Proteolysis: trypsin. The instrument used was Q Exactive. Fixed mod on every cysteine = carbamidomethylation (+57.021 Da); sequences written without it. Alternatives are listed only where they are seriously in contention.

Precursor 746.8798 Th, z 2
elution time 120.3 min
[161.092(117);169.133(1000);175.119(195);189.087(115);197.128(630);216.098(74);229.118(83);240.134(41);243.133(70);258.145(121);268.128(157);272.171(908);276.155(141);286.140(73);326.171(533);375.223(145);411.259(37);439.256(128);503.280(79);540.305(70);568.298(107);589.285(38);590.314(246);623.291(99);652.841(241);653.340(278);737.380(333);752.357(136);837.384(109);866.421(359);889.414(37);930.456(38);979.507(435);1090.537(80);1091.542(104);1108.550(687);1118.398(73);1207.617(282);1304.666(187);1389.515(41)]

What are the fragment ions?
y2 (276.155), y3 (375.223), y4 (503.280), y5 (590.314), y6 (737.380), y7 (866.421), y8 (979.507), y9 (1108.550), y10 (1207.617), y11 (1304.666), y11^2+ (652.841), b2 (189.087), b3 (286.140), y9-18 (1090.537), b3-18 (268.128), a2 (161.092), a3 (258.145), int PV-28 (169.133), int PV (197.128), int SQ (216.098), int VE (229.118), int EL (243.133), int PVE (326.171), int PVEL (439.256), int PVELE (568.298), y11^2+ isotope (653.340), y9-18 isotope (1091.542)

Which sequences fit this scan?
STPVELEFSQVEK
Posterior probability: 99%